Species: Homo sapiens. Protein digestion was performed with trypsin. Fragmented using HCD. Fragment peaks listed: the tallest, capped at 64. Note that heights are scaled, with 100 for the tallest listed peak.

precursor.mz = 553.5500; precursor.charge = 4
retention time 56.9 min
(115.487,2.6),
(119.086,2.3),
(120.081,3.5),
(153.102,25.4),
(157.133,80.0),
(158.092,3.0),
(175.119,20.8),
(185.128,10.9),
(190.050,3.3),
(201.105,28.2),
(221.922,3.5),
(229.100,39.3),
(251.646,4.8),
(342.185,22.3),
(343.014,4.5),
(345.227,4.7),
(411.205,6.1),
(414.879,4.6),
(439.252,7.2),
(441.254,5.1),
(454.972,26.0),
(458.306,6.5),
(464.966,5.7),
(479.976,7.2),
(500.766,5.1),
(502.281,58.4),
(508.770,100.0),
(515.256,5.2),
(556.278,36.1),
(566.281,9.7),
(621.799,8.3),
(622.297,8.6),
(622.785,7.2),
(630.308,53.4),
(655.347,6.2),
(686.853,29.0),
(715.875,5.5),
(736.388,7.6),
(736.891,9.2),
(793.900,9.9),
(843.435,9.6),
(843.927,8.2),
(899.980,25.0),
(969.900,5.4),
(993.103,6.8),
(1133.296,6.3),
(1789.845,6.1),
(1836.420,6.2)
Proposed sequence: AIPMLVDVLQDTRQEPMVR, probability 0.90
Modifications: none; Molecular formula: C95H163N27O29S2; Explained intensity: 78%; Backbone bonds with an ion: 11 of 18; Order not fixed by the main ion series: A1-I2, P3-M4, T12-E15, P16-V18
Peaks accounted for:
(115.487,2.6) "n/a",
(119.086,2.3) "n/a",
(120.081,3.5) "n/a",
(153.102,25.4) "n/a",
(157.133,80.0) "a2",
(158.092,3.0) "y1-17",
(175.119,20.8) "y1",
(185.128,10.9) "b2",
(190.050,3.3) "n/a",
(201.105,28.2) "internal PM-28",
(221.922,3.5) "n/a",
(229.100,39.3) "internal PM",
(251.646,4.8) "y4^2",
(342.185,22.3) "internal IPM",
(343.014,4.5) "n/a",
(345.227,4.7) "n/a",
(411.205,6.1) "n/a",
(414.879,4.6) "n/a",
(439.252,7.2) "n/a",
(441.254,5.1) "internal PMLV",
(454.972,26.0) "n/a",
(458.306,6.5) "n/a",
(464.966,5.7) "n/a",
(479.976,7.2) "n/a",
(500.766,5.1) "n/a",
(502.281,58.4) "y4",
(508.770,100.0) "y8^2",
(515.256,5.2) "internal TRQE",
(556.278,36.1) "internal PMLVD",
(566.281,9.7) "y9^2",
(621.799,8.3) "y10-17^2",
(622.297,8.6) "y10-17^2 isotope",
(622.785,7.2) "n/a",
(630.308,53.4) "y10^2",
(655.347,6.2) "internal PMLVDV",
(686.853,29.0) "y11^2",
(715.875,5.5) "n/a",
(736.388,7.6) "y12^2",
(736.891,9.2) "y12^2 isotope",
(793.900,9.9) "y13^2",
(843.435,9.6) "y14^2",
(843.927,8.2) "n/a",
(899.980,25.0) "y15^2",
(969.900,5.4) "n/a",
(993.103,6.8) "n/a",
(1133.296,6.3) "n/a",
(1789.845,6.1) "n/a",
(1836.420,6.2) "n/a"